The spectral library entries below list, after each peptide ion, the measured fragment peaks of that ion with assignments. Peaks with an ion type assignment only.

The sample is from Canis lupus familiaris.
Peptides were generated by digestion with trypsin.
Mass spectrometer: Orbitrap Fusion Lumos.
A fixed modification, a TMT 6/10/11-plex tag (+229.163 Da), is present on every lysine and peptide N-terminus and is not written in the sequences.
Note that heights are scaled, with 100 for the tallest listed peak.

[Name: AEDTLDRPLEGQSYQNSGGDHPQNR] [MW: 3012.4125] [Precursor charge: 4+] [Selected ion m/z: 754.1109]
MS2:
{110.0711, 27} imm. H, {136.0761, 60} imm. Y, {230.1701, 26} cleaved tag
{430.2512, 12} b2+, {497.2469, 21} y4-NH3+, {514.2733, 100} y4+
{545.2774, 38} b3+, {651.3340, 69} y5+, {777.9059, 25} b12++
{821.4209, 25} b13++, {874.4369, 22} b6+, {880.3993, 14} y8+
{967.4342, 24} y9+, {1081.4788, 23} y10+, {1369.7140, 16} b10+
{1426.7435, 14} b11+, {1623.8116, 17} b13-H2O+
Est. probability: 99%